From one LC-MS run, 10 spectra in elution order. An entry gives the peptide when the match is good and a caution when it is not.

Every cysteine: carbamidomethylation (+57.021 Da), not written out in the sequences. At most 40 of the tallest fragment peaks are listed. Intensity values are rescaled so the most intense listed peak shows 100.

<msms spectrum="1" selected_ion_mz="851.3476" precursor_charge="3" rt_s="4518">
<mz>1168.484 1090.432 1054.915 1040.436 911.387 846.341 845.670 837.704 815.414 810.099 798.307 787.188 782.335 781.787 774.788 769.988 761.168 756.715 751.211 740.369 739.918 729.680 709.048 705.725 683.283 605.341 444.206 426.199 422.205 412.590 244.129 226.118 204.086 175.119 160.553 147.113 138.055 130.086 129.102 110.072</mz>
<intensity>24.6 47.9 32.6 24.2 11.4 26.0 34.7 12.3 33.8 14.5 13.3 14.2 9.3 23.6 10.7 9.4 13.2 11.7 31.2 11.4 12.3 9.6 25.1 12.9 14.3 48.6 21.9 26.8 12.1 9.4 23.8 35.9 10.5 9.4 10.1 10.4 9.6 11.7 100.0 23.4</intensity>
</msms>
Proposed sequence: [Acetyl]-SDKAEEQCQEHQELDCTSGMK
Match probability: 90%
Residues whose order the peaks leave open: S1-D2, E5-H11, C16-T17, S18-M20
Peak identities:
147.113	y1
422.205	y4
683.283	y6
798.307	y7
911.387	y8
1040.436	y9
1168.484	y10
1054.915	y17++
1090.432	y18++
769.988	y19+++
444.206	b4
129.102	y1-H2O
130.086	y1-NH3
426.199	b4-H2O
845.670	precursor-NH3+++
110.072	immonium H

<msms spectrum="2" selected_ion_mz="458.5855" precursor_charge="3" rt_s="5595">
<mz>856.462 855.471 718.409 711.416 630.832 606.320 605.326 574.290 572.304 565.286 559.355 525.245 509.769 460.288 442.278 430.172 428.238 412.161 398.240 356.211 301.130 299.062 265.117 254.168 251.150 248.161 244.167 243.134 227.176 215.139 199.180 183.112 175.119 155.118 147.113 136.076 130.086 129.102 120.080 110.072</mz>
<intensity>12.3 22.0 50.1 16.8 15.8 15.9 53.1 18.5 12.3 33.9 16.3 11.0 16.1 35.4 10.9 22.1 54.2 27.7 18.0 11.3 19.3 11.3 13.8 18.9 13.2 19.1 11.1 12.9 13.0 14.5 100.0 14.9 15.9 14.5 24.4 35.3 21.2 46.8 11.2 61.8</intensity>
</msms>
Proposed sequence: LIQ[Deamidated]YHLTQQTK
Match probability: 99%
Residues whose order the peaks leave open: T7-Q9
Peak identities:
147.113	y1
248.161	y2
605.326	y5
718.409	y6
855.471	y7
428.238	y7++
509.769	y8++
574.290	y9++
630.832	y10++
227.176	b2
129.102	y1-H2O
130.086	y1-NH3
565.286	y9-H2O++
199.180	a2
215.139	int(LT)
243.134	int(IQ[Deamidated])
251.150	int(HL)
301.130	int(YH)
430.172	int(Q[Deamidated]YH)
110.072	immonium H
136.076	immonium Y

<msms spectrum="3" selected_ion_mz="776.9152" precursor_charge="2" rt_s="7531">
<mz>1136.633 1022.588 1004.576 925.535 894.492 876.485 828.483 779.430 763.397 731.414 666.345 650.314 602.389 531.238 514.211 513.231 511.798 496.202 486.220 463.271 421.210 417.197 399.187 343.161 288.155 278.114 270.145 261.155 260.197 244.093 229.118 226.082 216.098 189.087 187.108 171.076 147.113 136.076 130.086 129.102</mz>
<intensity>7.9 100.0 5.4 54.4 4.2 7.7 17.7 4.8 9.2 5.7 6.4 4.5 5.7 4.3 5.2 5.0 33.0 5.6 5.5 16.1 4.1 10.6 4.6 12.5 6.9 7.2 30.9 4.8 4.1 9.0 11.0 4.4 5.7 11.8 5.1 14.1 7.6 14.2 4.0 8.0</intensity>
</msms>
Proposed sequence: TSVENPPPETQILK
Match probability: 99%
Residues whose order the peaks leave open: T1-S2, P8-E9, T10-I12
Peak identities:
147.113	y1
260.197	y2
602.389	y5
828.483	y7
925.535	y8
463.271	y8++
1022.588	y9
511.798	y9++
1136.633	y10
189.087	b2
288.155	b3
417.197	b4
531.238	b5
129.102	y1-H2O
130.086	y1-NH3
1004.576	y9-H2O
171.076	b2-H2O
270.145	b3-H2O
399.187	b4-H2O
513.231	b5-H2O
514.211	b5-NH3
187.108	int(SV)
216.098	int(EN-CO)
226.082	int(EN-H2O)
229.118	int(VE)
244.093	int(EN)
343.161	int(VEN)
421.210	int(PPPE)
650.314	int(PPPETQ)
666.345	int(PPETQI)

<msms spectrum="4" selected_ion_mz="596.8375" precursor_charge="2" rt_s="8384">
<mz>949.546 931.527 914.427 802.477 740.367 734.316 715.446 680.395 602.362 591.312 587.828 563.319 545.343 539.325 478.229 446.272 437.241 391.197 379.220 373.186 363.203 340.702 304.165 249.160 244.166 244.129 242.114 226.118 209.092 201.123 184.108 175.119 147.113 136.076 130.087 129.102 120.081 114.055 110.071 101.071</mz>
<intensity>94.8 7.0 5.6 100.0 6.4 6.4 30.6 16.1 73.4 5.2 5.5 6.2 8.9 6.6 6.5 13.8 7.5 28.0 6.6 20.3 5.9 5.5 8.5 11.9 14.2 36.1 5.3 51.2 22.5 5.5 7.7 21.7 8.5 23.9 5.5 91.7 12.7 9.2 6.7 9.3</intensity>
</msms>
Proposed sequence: DKFSLGVSAIR
Match probability: 99%
Residues whose order the peaks leave open: S8-I10
Peak identities:
175.119	y1
446.272	y4
545.343	y5
602.362	y6
715.446	y7
802.477	y8
949.546	y9
539.325	y10++
244.129	b2
391.197	b3
478.229	b4
591.312	b5
931.527	y9-H2O
226.118	b2-H2O
373.186	b3-H2O
363.203	a3
563.319	a5
587.828	precursor-H2O++
201.123	int(SL)
120.081	immonium F

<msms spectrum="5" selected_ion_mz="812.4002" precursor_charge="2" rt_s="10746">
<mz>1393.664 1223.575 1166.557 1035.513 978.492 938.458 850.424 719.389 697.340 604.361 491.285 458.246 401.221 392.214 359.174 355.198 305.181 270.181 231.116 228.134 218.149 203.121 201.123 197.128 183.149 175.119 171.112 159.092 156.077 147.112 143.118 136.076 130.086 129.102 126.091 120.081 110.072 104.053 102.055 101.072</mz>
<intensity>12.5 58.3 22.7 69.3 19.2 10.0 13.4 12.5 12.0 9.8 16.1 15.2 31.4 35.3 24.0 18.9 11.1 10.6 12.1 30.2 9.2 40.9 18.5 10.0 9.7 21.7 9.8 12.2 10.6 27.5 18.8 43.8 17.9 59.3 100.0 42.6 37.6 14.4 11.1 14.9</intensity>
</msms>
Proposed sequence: [Acetyl]-MVKGMGGAMDLVSSAK
Match probability: 60%
Close rivals: MVK[Acetyl]GMGGAMDLVSSAK, probability 40%
These differ only in where the modification sits.
Peak identities for the leading candidate:
147.112	y1
218.149	y2
305.181	y3
392.214	y4
491.285	y5
604.361	y6
719.389	y7
850.424	y8
978.492	y10
1035.513	y11
1166.557	y12
1223.575	y13
401.221	b3
458.246	b4
129.102	y1-H2O
130.086	y1-NH3
201.123	y2-NH3
104.053	immonium M

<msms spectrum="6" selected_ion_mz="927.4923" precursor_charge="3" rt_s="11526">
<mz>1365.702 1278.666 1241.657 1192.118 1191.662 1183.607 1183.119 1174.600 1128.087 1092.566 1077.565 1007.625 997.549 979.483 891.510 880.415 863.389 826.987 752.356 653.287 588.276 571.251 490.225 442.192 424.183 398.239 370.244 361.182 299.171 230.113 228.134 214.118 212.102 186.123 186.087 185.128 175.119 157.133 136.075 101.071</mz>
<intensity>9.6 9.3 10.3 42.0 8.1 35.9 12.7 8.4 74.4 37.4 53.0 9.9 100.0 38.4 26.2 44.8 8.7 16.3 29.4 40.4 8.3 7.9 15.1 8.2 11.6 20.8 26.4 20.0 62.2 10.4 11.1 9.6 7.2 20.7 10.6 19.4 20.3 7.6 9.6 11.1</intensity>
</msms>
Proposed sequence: IANVQTCPDESTSTLRPPTILPTLR
Match probability: 90%
Residues whose order the peaks leave open: I1-A2, P8-D9, S11-R16, P17-L24
Peak identities:
175.119	y1
1007.625	y9
826.987	y15++
891.510	y16++
997.549	y18++
1077.565	y19++
1128.087	y20++
1192.118	y21++
1241.657	y22++
185.128	b2
299.171	b3
398.239	b4
186.123	y3-H2O++
1183.119	y21-H2O++
1183.607	y21-NH3++
157.133	a2
370.244	a4
186.087	int(AN)
212.102	int(QT-H2O)
214.118	int(NV)
228.134	int(VQ)
230.113	int(QT)
101.071	immonium Q

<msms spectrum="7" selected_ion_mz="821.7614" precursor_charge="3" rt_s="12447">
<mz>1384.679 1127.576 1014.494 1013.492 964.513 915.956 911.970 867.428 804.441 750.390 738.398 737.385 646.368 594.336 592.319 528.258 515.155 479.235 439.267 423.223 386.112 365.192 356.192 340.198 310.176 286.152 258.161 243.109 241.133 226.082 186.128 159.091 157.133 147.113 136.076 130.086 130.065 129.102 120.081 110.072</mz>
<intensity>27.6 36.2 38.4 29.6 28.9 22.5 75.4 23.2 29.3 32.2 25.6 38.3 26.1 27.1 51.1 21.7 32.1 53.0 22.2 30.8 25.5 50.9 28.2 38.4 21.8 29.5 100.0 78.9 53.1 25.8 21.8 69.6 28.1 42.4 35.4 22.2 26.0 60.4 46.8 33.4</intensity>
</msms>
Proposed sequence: WVNQIPNKVEQYNLNSLFEK
Match probability: 99%
Residues whose order the peaks leave open: W1-V2, N3-Q4, N7-V9, E10-Q11, N13-L14, N15-L17, F18-E19
Peak identities:
147.113	y1
423.223	y3
737.385	y6
964.513	y8
1127.576	y9
1384.679	y11
911.970	y15++
286.152	b2
528.258	b4
738.398	b6
750.390	b12++
129.102	y1-H2O
130.086	y1-NH3
258.161	a2
243.109	int(NQ)
340.198	int(PNK)
356.192	int(NQI)
439.267	int(PNKV)
120.081	immonium F
136.076	immonium Y
159.091	immonium W

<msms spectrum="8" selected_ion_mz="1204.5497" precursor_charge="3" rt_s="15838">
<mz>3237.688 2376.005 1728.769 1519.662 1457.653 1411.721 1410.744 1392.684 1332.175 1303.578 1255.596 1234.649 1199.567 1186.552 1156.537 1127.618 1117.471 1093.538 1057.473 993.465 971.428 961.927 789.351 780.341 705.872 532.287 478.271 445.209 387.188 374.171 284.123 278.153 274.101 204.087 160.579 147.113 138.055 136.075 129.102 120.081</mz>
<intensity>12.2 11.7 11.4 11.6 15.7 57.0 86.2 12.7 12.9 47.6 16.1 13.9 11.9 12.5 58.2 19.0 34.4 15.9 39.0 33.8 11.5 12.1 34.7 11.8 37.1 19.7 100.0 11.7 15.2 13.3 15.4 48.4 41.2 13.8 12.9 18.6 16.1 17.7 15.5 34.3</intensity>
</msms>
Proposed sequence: GQERPDDFTASVSEGIMTYANSVVSDM[Oxidation]MVSIMK
Match probability: 50%
Close rivals: GQERPDDFTASVSEGIMTYANSVVSDMM[Oxidation]VSIMK, probability 35%
These differ only in where the modification sits.
Peak identities for the leading candidate:
147.113	y1
278.153	y2
478.271	y4
1057.473	y9
1156.537	y10
1255.596	y11
961.927	y17++
1117.471	b10
1303.578	b12
1519.662	b14
129.102	y1-H2O
993.465	y9-CH4SO
1392.684	y13-CH4SO
780.341	b7-H2O
274.101	int(SEG)
387.188	int(SEGI)
120.081	immonium F
136.075	immonium Y

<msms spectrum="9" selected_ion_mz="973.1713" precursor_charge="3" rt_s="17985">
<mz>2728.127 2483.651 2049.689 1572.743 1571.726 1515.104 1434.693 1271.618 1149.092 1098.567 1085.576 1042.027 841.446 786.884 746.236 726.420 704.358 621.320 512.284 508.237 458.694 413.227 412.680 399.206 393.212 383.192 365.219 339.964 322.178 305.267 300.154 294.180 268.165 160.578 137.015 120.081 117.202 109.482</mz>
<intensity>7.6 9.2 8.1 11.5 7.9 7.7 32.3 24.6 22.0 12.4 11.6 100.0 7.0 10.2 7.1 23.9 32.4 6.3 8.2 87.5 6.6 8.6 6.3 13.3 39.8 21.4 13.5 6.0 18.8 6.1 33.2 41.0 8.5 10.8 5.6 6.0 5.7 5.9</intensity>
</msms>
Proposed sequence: [Gln->pyro-Glu]-QPLADLTIPVAMLHYADMLDILSHTR
Match probability: 90%
Residues whose order the peaks leave open: Q1-L3, P9-H14, A16-D17, M18-L19, I21-S23, H24-R26
Peak identities:
413.227	y3
726.420	y6
841.446	y7
1085.576	y9
1271.618	y11
1434.693	y12
1042.027	y18++
1098.567	y19++
1149.092	y20++
322.178	b3
393.212	b4
508.237	b5
621.320	b6
704.358	b7-H2O
294.180	a3
365.219	a4
268.165	int(PVA)
300.154	int(LAD)
399.206	int(PVAM)

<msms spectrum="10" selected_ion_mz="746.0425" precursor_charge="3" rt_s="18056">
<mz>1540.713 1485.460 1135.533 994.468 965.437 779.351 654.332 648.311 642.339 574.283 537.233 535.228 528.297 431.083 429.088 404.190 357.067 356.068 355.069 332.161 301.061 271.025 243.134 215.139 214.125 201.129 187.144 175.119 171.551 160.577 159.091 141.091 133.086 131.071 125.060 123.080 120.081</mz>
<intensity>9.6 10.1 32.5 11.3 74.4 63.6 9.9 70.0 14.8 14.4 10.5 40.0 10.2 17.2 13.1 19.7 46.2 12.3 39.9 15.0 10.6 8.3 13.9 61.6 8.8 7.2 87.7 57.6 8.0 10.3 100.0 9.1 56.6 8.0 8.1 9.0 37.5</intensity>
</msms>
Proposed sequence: TIIEAPSFLEGLWMIMNDR
Match probability: 99%
Residues whose order the peaks leave open: T1-I2, I3-A5, P6-E10, G11-L12, N17-D18
Peak identities:
175.119	y1
404.190	y3
535.228	y4
648.311	y5
779.351	y6
965.437	y7
1135.533	y9
215.139	b2
528.297	b5
187.144	a2
243.134	int(IE)
332.161	int(PSF)
574.283	int(PSFLE)
120.081	immonium F
159.091	immonium W

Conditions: The sample was obtained from Homo sapiens. Conditions of this sample: material: ejaculated spermatozoa. The protein sample was treated with trypsin for digestion. Ion dissociation was performed by HCD.